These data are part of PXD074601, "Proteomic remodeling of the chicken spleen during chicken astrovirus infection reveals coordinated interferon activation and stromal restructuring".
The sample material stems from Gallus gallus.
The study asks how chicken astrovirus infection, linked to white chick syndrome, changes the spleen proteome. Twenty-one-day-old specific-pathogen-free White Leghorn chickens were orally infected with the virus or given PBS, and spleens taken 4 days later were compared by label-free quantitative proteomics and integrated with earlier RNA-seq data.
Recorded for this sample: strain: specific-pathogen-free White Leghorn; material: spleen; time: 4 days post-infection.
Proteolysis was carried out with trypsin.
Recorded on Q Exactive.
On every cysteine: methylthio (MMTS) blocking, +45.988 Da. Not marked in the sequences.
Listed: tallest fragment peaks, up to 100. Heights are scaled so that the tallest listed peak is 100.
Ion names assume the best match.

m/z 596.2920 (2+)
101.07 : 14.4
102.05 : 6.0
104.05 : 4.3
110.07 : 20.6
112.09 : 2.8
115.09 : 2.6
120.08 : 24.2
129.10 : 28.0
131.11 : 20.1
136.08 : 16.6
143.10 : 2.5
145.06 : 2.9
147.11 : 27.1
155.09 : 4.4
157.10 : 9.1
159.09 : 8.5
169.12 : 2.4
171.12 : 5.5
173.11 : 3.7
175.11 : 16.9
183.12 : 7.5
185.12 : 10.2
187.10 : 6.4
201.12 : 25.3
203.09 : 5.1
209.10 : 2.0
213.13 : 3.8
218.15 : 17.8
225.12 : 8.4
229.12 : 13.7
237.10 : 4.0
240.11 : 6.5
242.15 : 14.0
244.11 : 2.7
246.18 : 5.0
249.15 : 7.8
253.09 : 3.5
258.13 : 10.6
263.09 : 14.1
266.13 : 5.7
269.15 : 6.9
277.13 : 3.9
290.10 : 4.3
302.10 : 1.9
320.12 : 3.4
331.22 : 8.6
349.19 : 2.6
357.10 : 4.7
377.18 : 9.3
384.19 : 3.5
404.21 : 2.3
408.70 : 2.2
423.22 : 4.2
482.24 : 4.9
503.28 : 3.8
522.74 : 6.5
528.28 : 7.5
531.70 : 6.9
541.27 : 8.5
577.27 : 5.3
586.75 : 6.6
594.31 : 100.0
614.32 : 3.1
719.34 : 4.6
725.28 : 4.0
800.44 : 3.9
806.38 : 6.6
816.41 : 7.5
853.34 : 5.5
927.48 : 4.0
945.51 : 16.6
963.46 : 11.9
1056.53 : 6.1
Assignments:
404.21: y3
541.27: y4
408.70: y6^2
963.46: y7
482.24: y7^2
229.12: b2
110.07: H immonium
120.08: F immonium
Candidate: VEFFQHQEK
Certainty: 0.90
Modifications: none | Formula: C55H78N14O16 | Calculated monoisotopic mass: 1190.5720 Da | Precursor error: -2.2 ppm | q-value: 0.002 | From protein: RNA-binding protein 26 (RBM26, A0A1D5NWP6) | Protein positions: 95-103